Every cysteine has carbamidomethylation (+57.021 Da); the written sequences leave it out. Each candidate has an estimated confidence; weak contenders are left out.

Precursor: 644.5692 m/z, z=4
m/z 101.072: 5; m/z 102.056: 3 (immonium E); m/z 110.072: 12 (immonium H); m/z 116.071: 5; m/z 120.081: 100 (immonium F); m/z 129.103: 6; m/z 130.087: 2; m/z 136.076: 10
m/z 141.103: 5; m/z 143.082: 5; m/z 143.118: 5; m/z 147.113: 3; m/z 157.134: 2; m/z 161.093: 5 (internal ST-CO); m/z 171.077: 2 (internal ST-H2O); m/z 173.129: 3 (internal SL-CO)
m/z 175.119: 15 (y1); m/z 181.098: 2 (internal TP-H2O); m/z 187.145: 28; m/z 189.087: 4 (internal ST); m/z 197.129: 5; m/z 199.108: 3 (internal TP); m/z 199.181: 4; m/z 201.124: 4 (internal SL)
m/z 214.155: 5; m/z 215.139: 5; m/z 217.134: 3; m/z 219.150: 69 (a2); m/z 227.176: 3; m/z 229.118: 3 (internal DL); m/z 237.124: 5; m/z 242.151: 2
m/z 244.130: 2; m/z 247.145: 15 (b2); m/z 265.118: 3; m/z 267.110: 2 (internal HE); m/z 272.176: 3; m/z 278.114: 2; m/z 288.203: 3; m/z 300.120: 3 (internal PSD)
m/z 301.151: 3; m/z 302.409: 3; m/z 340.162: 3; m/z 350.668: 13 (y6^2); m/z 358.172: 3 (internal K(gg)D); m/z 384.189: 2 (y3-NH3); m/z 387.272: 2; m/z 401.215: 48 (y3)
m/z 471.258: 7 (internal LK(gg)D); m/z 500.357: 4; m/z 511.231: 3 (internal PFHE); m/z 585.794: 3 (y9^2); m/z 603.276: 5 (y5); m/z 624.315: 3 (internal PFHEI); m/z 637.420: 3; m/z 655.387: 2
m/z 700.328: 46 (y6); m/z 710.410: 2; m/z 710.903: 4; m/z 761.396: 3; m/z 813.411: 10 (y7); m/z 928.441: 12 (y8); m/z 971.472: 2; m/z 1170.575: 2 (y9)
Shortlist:
1. FVSTPFHEIM(ox)SLK(gg)DLPSDPER (90%)
Modified residues: oxidation on M10 and a diglycine remnant of ubiquitin on K13
Molecular formula: C114H175N29O37S
Calculated mass: 2574.2424 Da
Explained intensity: 73%
Cleavages seen: 8 of 20
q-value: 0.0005
From protein: Mitotic checkpoint serine/threonine-protein kinase BUB1 beta (BUB1B, O60566)
Precursor neutral mass: 2574.248 Da

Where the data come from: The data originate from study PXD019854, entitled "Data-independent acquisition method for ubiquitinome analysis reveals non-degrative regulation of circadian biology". Sample from Homo sapiens. Sample conditions: strain: U2OS; material: cells; treatment: MG132 (proteasome inhibitor); dose: 10 µM; time: 4 h; medium: DMEM with 10% fetal bovine serum; extract: diGly (K-ε-GG) antibody enrichment; fraction: pool P2. The enzyme used for digestion was trypsin. Instrument: Q Exactive (fragmentation by HCD).